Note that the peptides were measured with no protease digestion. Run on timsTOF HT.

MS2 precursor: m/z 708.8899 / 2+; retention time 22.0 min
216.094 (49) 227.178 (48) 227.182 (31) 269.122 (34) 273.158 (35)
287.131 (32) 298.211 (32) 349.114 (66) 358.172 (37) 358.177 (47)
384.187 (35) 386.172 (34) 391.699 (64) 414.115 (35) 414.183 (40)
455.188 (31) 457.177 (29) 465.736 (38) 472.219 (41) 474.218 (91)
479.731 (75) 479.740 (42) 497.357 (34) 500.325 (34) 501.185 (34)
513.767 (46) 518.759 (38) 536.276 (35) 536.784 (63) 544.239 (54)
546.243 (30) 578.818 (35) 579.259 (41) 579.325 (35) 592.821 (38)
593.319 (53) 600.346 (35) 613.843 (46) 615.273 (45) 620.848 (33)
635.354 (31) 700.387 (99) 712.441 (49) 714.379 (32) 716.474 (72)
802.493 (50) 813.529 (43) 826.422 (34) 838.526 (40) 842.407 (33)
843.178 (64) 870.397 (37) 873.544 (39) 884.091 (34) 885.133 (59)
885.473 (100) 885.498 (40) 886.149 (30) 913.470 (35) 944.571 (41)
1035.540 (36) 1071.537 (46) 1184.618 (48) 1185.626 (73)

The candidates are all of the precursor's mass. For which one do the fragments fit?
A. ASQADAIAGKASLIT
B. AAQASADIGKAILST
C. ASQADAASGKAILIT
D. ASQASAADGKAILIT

C, namely ASQADAASGKAILIT. Per candidate, the matched b and y ions number 10 for A, 3 for B, 12 for C and 7 for D.

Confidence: 0.99
Assignments: 269.122: b3-H2O | 287.131: b3 | 298.211: int. AIL | 358.172: b4 | 455.188: b5-H2O | 479.731: b11(2+) | 536.276: b12(2+) | 544.239: b6 | 592.821: b13(2+) | 593.319: b13(2+) 13C | 615.273: b7 | 620.848: y13-H2O(2+) | 700.387: prec-NH3(2+) | 802.493: y8 | 870.397: b10-NH3 | 873.544: y9 | 944.571: y10 | 1071.537: b12 | 1184.618: b13